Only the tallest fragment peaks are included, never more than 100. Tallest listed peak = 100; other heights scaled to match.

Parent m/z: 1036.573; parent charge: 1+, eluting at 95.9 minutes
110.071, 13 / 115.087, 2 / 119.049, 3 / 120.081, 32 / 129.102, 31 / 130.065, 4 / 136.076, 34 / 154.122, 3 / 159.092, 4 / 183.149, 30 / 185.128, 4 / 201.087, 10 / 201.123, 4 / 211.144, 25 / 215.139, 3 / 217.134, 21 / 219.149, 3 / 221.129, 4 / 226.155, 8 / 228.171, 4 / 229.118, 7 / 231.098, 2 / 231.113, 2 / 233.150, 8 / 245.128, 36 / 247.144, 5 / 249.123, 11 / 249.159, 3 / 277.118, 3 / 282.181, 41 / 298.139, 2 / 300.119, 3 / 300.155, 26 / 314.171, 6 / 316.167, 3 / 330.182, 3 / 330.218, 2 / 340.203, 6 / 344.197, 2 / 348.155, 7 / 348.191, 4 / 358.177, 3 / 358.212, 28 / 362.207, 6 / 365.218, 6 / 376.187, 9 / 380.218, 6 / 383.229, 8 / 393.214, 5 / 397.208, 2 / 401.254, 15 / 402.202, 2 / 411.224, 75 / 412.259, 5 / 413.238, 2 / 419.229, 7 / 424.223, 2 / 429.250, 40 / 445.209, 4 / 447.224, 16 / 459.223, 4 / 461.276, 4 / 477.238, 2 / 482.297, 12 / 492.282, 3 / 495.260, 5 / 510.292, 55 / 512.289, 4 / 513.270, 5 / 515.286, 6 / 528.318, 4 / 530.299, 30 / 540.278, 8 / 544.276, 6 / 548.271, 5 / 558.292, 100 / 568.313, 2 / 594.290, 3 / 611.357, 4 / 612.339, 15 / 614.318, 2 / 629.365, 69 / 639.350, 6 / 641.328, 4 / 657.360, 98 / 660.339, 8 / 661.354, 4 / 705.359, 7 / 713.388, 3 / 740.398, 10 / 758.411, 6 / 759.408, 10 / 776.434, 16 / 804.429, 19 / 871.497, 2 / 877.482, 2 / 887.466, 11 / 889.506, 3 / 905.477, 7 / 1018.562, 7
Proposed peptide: FPIAEVFTL
P(correct): 99%
Chemical formula: C52H77N9O13 | Monoisotopic mass: 1035.5641 Da | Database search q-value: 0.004
Matched peaks: 558.292 -> b(5), 657.360 -> b(6), 411.224 -> internal PIAE, 629.365 -> a(6), 510.292 -> internal PIAEV, 282.181 -> internal PIA, 429.250 -> b(4), 245.128 -> b(2), 120.081 -> immonium F, 530.299 -> a(5), 358.212 -> b(3), 300.155 -> internal AEV, 217.134 -> a(2), 804.429 -> b(7), 776.434 -> a(7), 447.224 -> internal AEVF, 401.254 -> a(4), 887.466 -> b(8)-H2O, 376.187 -> internal EVF, 233.150 -> y(2), 540.278 -> b(5)-H2O, 905.477 -> b(8), 1018.562 -> prec-H2O, 314.171 -> internal IAE, 380.218 -> y(3), 639.350 -> b(6)-H2O, 362.207 -> y(3)-H2O, 661.354 -> y(6)-H2O, 461.276 -> y(4)-H2O, 348.191 -> internal VFT, 889.506 -> y(8), 215.139 -> y(2)-H2O, 330.182 -> internal VFT-H2O, 358.177 -> internal EVF-H2O, 877.482 -> a(8), 413.238 -> internal IAEV, 330.218 -> a(3), 871.497 -> y(8)-H2O

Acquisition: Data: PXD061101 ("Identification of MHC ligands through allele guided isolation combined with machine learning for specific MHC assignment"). The sample was sourced from Homo sapiens. Sample details: strain: LP-1; material: cell line MHC class I immunopeptides; extract: 50% acetonitrile C18 elution. Digestion protocol: none (no protease). For these measurements the instrument was Q Exactive and fragmentation was done by HCD.